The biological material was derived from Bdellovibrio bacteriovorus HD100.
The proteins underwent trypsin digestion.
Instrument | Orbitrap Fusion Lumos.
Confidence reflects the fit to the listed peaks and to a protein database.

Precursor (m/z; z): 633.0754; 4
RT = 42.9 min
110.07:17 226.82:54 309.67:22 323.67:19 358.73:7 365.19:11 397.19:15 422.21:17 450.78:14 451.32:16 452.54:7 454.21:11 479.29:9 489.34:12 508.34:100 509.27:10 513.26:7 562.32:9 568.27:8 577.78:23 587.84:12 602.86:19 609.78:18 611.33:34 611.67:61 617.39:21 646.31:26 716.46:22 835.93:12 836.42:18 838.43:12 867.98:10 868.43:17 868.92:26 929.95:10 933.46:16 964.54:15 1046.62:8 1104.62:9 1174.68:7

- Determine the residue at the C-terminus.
  Lysine, symbol K.

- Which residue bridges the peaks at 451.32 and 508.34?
  Measured gap 57.02 versus residue mass 57.02: a match to glycine (G).

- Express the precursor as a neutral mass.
  The neutral mass is 2528.272 Da, from (m/z − 1.00728) × 4.

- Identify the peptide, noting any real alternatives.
  [+304.2071]-GM[+15.9949]HM[+15.9949]NPVDHPLGGGEGVGK[+304.2071] (prob. 99%)

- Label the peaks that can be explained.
  110.07	imm H
323.67	b3^2+
397.19	b4^2+
451.32	y1
452.54	b9^3+
454.21	b5^2+
508.34	y2
509.27	b2
587.84	y10^2+
609.78	b8^2+
964.54	y8
1174.68	y10

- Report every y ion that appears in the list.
  y1, y2, y8 and y10.